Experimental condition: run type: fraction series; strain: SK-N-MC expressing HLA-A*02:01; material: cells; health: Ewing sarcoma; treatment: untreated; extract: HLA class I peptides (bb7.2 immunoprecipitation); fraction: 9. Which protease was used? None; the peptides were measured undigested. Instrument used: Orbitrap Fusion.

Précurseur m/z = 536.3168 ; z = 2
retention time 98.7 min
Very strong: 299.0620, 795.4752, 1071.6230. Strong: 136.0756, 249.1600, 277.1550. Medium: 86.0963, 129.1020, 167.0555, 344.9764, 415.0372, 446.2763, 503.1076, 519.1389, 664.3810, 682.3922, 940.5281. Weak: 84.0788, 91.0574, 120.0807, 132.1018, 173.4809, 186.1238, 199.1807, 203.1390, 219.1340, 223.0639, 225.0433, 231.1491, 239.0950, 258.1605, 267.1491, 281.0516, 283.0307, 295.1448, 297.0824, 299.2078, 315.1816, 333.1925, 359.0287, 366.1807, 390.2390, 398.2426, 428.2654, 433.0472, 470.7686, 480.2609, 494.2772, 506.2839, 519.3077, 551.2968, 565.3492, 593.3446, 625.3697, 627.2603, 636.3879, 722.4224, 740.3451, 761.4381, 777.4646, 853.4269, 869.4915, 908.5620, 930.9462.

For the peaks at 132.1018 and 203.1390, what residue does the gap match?
Between the peaks lies a gap of 71.0372, matching alanine (A), for which the residue mass is 71.0371.

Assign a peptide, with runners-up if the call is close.
YILGKFFAL - 99%

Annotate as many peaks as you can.
795.4752 -> y7; 1071.6230 -> p; 249.1600 -> a2; 136.0756 -> immonium Y; 277.1550 -> b2; 86.0963 -> immonium L/I; 682.3922 -> y6; 940.5281 -> b8; 446.2763 -> int(LGKF); 132.1018 -> y1; 869.4915 -> b7; 186.1238 -> int(GK); 120.0807 -> immonium F; 908.5620 -> y8; 203.1390 -> y2; 390.2390 -> b3; 267.1491 -> int(FF-CO); 295.1448 -> int(FF); 299.2078 -> int(LGK); 625.3697 -> y5; 480.2609 -> int(GKFF); 470.7686 -> b8++; 333.1925 -> int(GKF); 398.2426 -> y7++; 722.4224 -> b6; 366.1807 -> int(FFA); 494.2772 -> int(KFFA)